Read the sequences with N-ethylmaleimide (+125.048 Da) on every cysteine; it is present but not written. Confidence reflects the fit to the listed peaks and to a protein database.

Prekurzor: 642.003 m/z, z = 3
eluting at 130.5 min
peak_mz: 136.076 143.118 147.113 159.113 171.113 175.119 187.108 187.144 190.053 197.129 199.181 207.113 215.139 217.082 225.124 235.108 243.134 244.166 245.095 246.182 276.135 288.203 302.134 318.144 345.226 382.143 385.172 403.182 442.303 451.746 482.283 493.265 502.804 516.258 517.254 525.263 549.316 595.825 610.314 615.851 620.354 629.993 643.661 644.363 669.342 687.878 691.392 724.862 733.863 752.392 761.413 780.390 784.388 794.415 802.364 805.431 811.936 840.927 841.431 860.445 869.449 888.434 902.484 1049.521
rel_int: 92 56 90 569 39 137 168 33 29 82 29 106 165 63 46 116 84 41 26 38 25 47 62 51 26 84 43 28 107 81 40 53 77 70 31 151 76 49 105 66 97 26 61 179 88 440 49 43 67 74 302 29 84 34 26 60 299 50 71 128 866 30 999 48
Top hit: SVDTFSGPEYRGQLVIR (99%)
Molecular formula: C85H134N24O27; Backbone bonds with an ion: 9 of 16; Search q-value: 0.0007; Species: Drosophila melanogaster; Observed mass: 1922.987 Da
Matched peaks: Imm-Y (136.08), a(2) (159.11), y(1) (175.12), b(2) (187.11), internal-DT (217.08), y(2) (288.20), b(3) (302.13), b(4)-H2O (385.17), b(4) (403.18), y(8)^2 (502.80), y(10)^2 (615.85), y(11)^2 (644.36), y(12)^2 (687.88), y(13)^2 (761.41), y(14)^2 (811.94), y(15)-H2O^2 (860.45), y(15)^2 (869.45)
Probable co-eluting peptide: SFM(ox)PNAAGFGLR, charge 2, m/z 642.31; its peaks: b(2) (235.11), y(3) (345.23), b(3) (382.14), y(5) (549.32), y(6) (620.35), y(7) (691.39), y(8) (805.43), y(9) (902.48), y(10) (1049.52)

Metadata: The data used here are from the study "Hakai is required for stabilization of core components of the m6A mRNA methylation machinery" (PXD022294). Sample: Drosophila melanogaster. Experimental condition: strain: S2R+; material: cells; genotype: control knockdown (lacZ dsRNA). The digest was prepared with trypsin. MS/MS on Q Exactive Plus, fragmentation by HCD.